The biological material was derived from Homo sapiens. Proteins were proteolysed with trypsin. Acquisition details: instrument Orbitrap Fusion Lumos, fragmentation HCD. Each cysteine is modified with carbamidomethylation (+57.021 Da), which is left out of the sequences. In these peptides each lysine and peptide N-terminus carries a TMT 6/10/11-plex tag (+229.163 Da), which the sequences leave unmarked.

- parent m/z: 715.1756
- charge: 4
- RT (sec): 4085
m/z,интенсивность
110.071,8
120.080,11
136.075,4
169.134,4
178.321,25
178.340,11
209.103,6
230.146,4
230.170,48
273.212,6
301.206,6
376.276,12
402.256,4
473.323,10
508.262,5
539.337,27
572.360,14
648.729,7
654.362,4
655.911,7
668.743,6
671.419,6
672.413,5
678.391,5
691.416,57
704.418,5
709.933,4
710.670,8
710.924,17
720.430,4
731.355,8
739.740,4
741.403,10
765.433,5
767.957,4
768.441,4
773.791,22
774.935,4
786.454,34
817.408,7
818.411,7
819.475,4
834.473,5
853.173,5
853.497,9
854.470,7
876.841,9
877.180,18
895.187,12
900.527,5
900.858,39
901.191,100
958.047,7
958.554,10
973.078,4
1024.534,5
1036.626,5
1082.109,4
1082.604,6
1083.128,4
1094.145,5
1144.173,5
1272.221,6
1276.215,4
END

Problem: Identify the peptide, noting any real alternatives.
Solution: ATAVVDGAFKEVKLSDYK [very strong, 99%]

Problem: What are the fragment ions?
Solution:
- 376.28: y1
- 539.34: y2
- 654.36: y3
- 741.40: y4
- 854.47: y5
- 655.91: y7++
- 720.43: y8++
- 648.73: y10+++
- 672.41: y11+++
- 1036.63: y12++
- 691.42: y12+++
- 1094.15: y13++
- 819.48: y16+++
- 853.17: y17+++
- 301.21: b1
- 402.26: b2
- 572.36: b4
- 671.42: b5
- 786.45: b6
- 709.93: b10++
- 668.74: b13+++
- 773.79: b16+++
- 768.44: b6-H2O
- 765.43: b11-H2O++
- 273.21: a1
- 710.67: precursor-H2O++++
- 710.92: precursor-NH3++++
- 120.08: F immonium
- 136.08: Y immonium
- 230.17: whole tag

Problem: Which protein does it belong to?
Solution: Peroxiredoxin-2 (PRDX2, P32119), residues 17 to 34.

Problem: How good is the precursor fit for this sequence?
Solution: Expected m/z 715.1766; deviation -1.4 ppm.

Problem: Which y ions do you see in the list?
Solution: y1, y2, y3, y4, y5, y7, y8, y10, y11, y12, y13, y16 and y17.